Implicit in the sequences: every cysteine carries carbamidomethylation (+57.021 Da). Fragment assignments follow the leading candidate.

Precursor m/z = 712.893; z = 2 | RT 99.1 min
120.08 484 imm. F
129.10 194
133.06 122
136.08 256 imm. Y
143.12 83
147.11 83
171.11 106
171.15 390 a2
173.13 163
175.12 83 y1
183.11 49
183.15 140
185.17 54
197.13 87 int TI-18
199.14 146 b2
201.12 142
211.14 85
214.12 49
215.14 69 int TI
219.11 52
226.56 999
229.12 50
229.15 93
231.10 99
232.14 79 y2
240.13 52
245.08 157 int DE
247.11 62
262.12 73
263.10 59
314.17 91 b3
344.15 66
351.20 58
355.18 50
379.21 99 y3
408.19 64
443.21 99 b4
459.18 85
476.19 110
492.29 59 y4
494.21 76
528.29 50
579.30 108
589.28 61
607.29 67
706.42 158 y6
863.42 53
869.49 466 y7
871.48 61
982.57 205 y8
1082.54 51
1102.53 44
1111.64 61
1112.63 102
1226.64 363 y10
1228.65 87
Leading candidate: VVDEIYTILFGR
P(correct): 99%
Modified residues: none; Monoisotopic mass: 1423.7711 Da; Explained intensity: 45%; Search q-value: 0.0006; Species: Fervidobacterium changbaicum; Measured neutral mass: 1423.771 Da; Stretches of unproven order: T7-I8

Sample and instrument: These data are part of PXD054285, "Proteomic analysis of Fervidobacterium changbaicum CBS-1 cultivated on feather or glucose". Organism of origin: Fervidobacterium changbaicum. Sample details: strain: CBS-1; genome: CP026721. Digestion was done with trypsin. Spectra were acquired on Orbitrap Exploris 480.